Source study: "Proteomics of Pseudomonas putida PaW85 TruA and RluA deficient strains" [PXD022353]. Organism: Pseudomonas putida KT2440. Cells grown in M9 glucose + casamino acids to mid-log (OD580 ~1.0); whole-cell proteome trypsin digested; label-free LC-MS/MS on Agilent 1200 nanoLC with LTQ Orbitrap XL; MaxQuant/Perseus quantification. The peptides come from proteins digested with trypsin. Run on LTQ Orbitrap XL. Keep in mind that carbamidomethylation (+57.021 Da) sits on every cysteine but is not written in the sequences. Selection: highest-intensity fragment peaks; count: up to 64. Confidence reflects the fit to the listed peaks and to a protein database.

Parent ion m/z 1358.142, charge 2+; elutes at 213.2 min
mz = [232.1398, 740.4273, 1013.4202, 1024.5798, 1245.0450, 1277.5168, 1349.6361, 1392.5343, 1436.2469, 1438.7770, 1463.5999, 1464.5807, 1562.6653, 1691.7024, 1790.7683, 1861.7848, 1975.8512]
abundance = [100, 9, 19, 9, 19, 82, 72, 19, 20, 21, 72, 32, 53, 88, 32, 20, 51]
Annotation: 232.1398 [y2 +GR], 1013.4202 [y9], 1277.5168 [y11 +YT], 1392.5343 [y12 +D], 1463.5999 [y13 +A], 1562.6653 [y14 +V], 1691.7024 [y15 +E], 1790.7683 [y16 +V], 1861.7848 [y17 +A], 1975.8512 [y18 +N], 1245.0450 [y23++], 740.4273 [b7], 1024.5798 [b10 +NAV], 1438.7770 [b14], 1349.6361 [p-NH3++]
First choice: LLKDNGVNAVEVADYTGFAEMMDGR - 0.90
Mods: none; Chemical formula: C116H183N31O40S2; Backbone bonds with an ion: 11 of 24; Source protein: Bifunctional purine biosynthesis protein PurH (purH, Q88DK3)